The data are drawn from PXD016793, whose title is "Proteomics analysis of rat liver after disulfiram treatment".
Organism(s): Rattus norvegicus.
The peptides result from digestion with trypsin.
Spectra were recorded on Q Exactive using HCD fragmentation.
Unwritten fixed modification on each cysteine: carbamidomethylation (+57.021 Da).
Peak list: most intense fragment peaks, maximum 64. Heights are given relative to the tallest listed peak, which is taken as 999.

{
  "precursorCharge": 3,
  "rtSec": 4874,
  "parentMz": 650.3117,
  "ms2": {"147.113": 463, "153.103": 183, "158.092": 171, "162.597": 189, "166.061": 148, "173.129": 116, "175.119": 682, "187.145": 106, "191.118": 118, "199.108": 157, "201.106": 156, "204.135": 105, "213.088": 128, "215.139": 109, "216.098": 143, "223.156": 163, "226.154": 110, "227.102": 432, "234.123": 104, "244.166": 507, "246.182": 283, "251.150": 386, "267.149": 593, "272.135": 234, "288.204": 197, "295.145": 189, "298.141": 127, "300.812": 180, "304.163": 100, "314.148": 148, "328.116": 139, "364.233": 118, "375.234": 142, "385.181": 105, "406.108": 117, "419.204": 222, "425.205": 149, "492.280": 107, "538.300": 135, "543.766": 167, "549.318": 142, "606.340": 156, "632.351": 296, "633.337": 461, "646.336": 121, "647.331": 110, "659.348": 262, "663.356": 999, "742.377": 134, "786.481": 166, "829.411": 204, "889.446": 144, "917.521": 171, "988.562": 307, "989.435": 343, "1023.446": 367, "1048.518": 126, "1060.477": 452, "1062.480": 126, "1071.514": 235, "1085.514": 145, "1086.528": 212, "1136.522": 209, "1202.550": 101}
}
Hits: {"IHLGQNPEACSSYTFPK": "99%"}
Modified residues: only the fixed ones
Theoretical neutral mass: 1947.9149 Da
Mass error: -0.8 ppm
Share of listed intensity explained: 32%
Protein match: Enoyl-CoA delta isomerase 2 (Eci3, A0A0G2K277)
Location: 234-250
Identified fragments: y1 at 147.113 | a2 at 223.156 | y2-H2O at 226.154 | y2 at 244.166 | b2 at 251.150 | internal-PEA at 298.141 | b3 at 364.233 | y4 at 492.280 | b5 at 549.318 | b6-NH3 at 646.336 | b6 at 663.356 | y6 at 742.377 | y7 at 829.411 | b8 at 889.446 | y8 at 989.435 | y9 at 1060.477